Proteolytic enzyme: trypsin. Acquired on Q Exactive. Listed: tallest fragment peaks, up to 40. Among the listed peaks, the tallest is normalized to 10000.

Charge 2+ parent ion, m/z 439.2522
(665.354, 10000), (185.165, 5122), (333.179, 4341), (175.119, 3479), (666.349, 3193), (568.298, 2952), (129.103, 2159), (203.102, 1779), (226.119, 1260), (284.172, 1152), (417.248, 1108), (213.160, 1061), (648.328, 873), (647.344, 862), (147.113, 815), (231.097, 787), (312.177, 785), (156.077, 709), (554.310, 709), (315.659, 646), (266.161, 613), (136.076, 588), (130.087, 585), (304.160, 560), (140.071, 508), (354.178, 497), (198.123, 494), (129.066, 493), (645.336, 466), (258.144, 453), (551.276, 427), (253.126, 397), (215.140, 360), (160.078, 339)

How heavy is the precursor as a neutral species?
In daltons, 876.490, from (m/z − 1.00728) × 2.

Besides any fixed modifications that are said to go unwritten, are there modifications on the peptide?
No modifications to list.

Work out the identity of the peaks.
y1: 175.119
a2: 185.165
internal PQ-CO: 198.123
b2: 213.160
internal PQ: 226.119
y2: 312.177
y5²⁺: 333.179
internal PQQ: 354.178
y4-NH3: 551.276
y4: 568.298
y5-NH3: 648.328
y5: 665.354

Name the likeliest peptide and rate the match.
VLPQQHR
ID confidence: 90%
Next best: none found

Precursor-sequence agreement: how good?
m/z calculated: 439.2538. Resulting error: -3.6 ppm.

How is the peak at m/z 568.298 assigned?
The peak at m/z 568.298 comes from y4, that is, the last 4 residues (QQHR), charge 1+.

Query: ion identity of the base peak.
The peak at m/z 665.354 is assigned to y5, which represents the last 5 residues (PQQHR), charge 1+.